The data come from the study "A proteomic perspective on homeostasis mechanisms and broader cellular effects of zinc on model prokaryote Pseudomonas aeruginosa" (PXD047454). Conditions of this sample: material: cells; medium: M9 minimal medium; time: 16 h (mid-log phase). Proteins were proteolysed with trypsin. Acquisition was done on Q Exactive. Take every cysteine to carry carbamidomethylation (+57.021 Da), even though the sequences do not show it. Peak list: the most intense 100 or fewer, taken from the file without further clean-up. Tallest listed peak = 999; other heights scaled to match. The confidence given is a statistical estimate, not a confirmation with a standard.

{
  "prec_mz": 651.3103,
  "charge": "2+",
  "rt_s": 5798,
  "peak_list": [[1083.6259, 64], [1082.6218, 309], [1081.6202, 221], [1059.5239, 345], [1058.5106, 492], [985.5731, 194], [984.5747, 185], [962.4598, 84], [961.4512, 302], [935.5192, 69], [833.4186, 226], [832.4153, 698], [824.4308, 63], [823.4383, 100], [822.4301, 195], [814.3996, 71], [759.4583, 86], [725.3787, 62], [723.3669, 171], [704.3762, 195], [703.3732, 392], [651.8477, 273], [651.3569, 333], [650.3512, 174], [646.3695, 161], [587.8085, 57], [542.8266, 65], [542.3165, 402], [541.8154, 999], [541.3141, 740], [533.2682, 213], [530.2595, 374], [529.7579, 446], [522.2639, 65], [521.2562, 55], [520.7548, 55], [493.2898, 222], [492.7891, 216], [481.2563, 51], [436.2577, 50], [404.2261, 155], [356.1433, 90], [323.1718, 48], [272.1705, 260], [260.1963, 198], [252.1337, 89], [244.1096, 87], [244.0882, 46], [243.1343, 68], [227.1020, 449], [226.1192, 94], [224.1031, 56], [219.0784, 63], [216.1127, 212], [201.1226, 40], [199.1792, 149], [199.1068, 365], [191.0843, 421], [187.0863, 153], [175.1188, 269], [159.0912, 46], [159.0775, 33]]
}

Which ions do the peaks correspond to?
y1 = 175.1188, y4 = 404.2261, y5 = 533.2682, y7 = 703.3732, y8 = 832.4153, y9 = 961.4512, y10 = 1058.5106, y10^2+ = 529.7579, b2 = 244.1096, y8-H2O = 814.3996, y10-H2O^2+ = 520.7548, a2 = 216.1127, int(PEE) = 356.1433, imm(W) = 159.0912, y10-H2O^2+ isotope = 521.2562, y10^2+ isotope = 530.2595, y7 isotope = 704.3762, y8 isotope = 833.4186, y9 isotope = 962.4598

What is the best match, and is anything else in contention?
* GWPEEGIEAGTR	very strong, 99%

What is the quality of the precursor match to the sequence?
Error in ppm: +1.0 (calculated m/z 651.3097).

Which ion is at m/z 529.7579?
The peak at m/z 529.7579 comes from y10^2+, that is, the last 10 residues (PEEGIEAGTR), charge 2+.

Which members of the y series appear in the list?
y1, y4, y5, y7, y8, y9 and y10.

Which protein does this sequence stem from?
Rubredoxin-1 (rubA1, Q9HTK7), residues 18 to 29.